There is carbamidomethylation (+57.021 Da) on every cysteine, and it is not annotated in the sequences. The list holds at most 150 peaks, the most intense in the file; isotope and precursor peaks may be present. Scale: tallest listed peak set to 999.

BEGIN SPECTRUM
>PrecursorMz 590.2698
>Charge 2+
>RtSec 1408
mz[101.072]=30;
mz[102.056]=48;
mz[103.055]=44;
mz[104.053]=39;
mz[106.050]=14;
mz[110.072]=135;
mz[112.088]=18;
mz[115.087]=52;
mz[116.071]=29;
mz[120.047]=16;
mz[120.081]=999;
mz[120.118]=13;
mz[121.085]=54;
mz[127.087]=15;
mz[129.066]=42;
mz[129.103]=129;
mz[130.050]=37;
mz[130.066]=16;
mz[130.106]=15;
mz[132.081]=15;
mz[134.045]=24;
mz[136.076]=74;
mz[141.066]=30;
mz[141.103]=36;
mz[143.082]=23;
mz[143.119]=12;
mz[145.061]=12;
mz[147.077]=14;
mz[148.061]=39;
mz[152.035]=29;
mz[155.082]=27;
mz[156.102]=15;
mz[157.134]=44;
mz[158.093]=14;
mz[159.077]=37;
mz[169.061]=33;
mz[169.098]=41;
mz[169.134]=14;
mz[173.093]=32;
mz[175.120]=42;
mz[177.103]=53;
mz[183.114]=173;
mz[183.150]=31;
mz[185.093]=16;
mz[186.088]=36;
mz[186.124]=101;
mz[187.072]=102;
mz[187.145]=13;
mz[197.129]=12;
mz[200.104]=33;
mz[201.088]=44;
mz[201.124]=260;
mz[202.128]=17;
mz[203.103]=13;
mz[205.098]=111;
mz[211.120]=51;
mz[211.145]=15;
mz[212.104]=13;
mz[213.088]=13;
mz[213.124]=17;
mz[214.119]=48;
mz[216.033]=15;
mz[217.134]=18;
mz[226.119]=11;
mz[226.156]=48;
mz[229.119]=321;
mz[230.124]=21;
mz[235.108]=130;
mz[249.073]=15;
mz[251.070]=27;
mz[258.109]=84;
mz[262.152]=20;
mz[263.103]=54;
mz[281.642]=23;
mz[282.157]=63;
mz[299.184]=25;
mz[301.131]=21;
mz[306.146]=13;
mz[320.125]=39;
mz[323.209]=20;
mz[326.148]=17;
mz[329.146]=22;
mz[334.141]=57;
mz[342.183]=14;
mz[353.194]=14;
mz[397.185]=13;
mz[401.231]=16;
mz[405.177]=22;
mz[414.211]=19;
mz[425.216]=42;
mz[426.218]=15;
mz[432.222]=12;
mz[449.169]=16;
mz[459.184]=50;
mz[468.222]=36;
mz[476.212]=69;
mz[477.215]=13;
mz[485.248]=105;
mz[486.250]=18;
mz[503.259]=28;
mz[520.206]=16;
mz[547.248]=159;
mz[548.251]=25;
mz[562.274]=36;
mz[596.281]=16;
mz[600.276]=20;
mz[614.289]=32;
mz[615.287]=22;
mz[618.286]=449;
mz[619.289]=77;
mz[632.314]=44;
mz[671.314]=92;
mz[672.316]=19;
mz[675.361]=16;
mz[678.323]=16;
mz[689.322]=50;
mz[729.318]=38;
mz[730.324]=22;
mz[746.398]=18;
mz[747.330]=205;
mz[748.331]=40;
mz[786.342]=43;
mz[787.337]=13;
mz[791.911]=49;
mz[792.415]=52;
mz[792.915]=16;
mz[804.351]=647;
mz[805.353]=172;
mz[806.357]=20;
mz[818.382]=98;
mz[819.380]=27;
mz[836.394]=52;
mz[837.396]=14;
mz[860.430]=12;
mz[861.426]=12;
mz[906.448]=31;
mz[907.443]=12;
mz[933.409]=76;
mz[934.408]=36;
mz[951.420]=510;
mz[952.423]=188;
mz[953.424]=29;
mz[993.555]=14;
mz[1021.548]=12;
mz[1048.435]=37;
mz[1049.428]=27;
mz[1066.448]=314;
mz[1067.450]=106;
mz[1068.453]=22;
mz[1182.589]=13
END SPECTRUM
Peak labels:
  134.045 y1+ +D
  249.073 y2+ +D
  476.212 y4+ +RA
  547.248 y5+ +A
  618.286 y6+ +A
  747.330 y7+ +E
  804.351 y8+ +G
  951.420 y9+ +F
  1066.448 y10+ +D
  229.119 b2+ +ID
  860.430 b8+
  459.184 y4-NH3+
  600.276 y6-H2O+
  301.131 y6-NH3++
  729.318 y7-H2O+
  786.342 y8-H2O+
  933.409 y9-H2O+
  1048.435 y10-H2O+
  201.124 a2+
  115.087 AA-CO internal
  143.082 AA internal
  159.077 GE-CO internal
  169.061 GE-H2O internal
  173.093 EA-CO internal
  177.103 FG-CO internal
  187.072 GE internal
  201.088 EA internal
  205.098 FG internal
  235.108 DF-CO internal
  258.109 GEA internal
  263.103 DF internal
  299.184 AAR internal
  320.125 DFG internal
  329.146 GEAA internal
  334.141 FGE internal
  405.177 FGEA internal
  414.211 ARAD internal
  449.169 DFGE internal
  102.056 Imm-E
  112.088 Imm-R-NH3
  120.081 Imm-F
  121.085 Imm-F isotope
  202.128 a2+ isotope
  230.124 b2+ isotope
  477.215 y4+ isotope
  548.251 y5+ isotope
  619.289 y6+ isotope
  730.324 y7-H2O+ isotope
  748.331 y7+ isotope
  805.353 y8+ isotope
  806.357 y8+ 2nd isotope
  861.426 b8+ isotope
  934.408 y9-H2O+ isotope
  952.423 y9+ isotope
  953.424 y9+ 2nd isotope
  1067.450 y10+ isotope
  1068.453 y10+ 2nd isotope
Sequences that fit:
#1 IDFGEAARADD [98%]
Elemental formula: C49H74N14O20
Precursor error: +4.0 ppm
Bond coverage: 10 of 10
Source protein: Guanine nucleotide-binding protein G(i) subunit alpha-3 (GNAI3, P08754)
Protein's organism: Homo sapiens
Neutral mass: 1178.525 Da
Stretches of unproven order: none

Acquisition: The sample was sourced from Homo sapiens. The sample: strain: EBV-transformed B-lymphoblastoid cell line; material: cells; medium: RPMI with 10% fetal calf serum; extract: HLA-DQ bound peptides, anti-DQ affinity purification and acid elution; method: nano-LC C18, Q Exactive data-dependent acquisition, positive mode. The fragmentation method was HCD.